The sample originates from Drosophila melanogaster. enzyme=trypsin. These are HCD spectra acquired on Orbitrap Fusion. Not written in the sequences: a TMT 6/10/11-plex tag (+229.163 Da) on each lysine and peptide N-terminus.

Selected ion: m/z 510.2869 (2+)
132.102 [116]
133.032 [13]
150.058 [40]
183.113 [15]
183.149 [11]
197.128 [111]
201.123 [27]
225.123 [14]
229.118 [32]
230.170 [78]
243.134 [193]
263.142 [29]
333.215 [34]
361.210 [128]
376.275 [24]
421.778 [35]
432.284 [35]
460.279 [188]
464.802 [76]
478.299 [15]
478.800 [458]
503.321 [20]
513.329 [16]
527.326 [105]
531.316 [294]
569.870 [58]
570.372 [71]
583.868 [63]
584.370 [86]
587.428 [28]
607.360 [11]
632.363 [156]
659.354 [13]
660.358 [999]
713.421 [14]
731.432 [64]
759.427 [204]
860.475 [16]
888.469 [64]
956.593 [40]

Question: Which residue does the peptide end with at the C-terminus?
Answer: Leucine or isoleucine, symbol L/I.

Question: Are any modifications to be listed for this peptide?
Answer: Nope.

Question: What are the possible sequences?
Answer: {"MVAEVEL": "near certain"}

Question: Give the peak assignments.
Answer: 132.102 y1, 659.354 y6, 361.210 b1, 460.279 b2, 531.316 b3, 660.358 b4, 759.427 b5, 888.469 b6, 243.134 y2-H2O, 333.215 a1, 432.284 a2, 503.321 a3, 632.363 a4, 731.432 a5, 860.475 a6, 201.123 internal-EV-CO, 229.118 internal-EV, 230.170 intact tag